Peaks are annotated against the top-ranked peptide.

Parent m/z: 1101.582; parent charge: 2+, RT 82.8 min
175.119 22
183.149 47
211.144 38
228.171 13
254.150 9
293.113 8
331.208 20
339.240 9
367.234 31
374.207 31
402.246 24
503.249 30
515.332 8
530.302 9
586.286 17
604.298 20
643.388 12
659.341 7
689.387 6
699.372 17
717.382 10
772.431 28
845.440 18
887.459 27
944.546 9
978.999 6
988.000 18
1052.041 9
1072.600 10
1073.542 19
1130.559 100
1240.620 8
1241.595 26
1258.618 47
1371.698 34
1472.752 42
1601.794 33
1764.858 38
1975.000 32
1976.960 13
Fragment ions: y1 175.119, y3 331.208, y4 402.246, y5 515.332, y6 643.388, y7 772.431, y8 887.459, y9 1073.542, y10 1130.559, y11 1258.618, y12 1371.698, y13 1472.752, y14 1601.794, y15 1764.858, y17 1975.000, y17^2+ 988.000, y18^2+ 1052.041, b2 228.171, b8 944.546, b9 1072.600, y11-NH3 1241.595, y17-H2O^2+ 978.999, b2-NH3 211.144, int. YE 293.113, int. KPI 339.240, int. PIY 374.207, int. PIYE 503.249, int. PIYET 604.298, int. PIYETL 717.382
Rank 1: VKPIYETLQGWDEQIAGVR
Certainty: near certain
PTMs: none | Formula: C100H156N26O30 | Theoretical neutral mass: 2201.1481 Da | Bond coverage: 16 of 18 | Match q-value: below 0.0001 | Source protein: Adenylosuccinate synthetase (purA, Q1D936) | Organism: Myxococcus xanthus | Measured neutral mass: 2201.149 Da | Stretches of unproven order: P3-I4, G17-V18

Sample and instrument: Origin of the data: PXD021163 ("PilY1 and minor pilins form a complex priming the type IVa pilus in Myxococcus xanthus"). Material from Myxococcus xanthus DK 1622 was analysed. Conditions of this sample: strain: DK1622 derivative. Proteolysis: trypsin. Spectrometer: Q Exactive.